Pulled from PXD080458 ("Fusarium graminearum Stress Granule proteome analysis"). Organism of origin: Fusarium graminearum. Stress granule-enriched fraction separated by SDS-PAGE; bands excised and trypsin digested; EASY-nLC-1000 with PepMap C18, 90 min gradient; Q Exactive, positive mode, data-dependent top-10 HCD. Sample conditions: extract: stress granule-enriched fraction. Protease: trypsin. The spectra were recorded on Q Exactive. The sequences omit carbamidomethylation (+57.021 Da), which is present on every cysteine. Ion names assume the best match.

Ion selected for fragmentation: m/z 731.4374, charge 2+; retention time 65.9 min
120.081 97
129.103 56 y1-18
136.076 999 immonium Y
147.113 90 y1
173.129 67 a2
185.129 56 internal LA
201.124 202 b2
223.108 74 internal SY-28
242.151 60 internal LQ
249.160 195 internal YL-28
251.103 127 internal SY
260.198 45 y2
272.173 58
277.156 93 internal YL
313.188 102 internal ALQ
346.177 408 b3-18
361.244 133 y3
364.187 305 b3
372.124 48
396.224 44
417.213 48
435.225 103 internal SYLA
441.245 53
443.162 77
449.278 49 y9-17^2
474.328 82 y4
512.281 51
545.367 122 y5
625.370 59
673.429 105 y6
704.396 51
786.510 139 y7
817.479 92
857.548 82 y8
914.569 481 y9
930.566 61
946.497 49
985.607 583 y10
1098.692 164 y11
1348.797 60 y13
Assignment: ISYLAGALQALTLK
Conf.: 0.99
Monoisotopic mass: 1460.8603 Da | Mass error: -0.0 ppm | Intensity explained: 86% | Bonds covered: 13 of 13 | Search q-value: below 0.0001 | Precursor neutral mass: 1460.860 Da | Order not fixed by the main ion series: none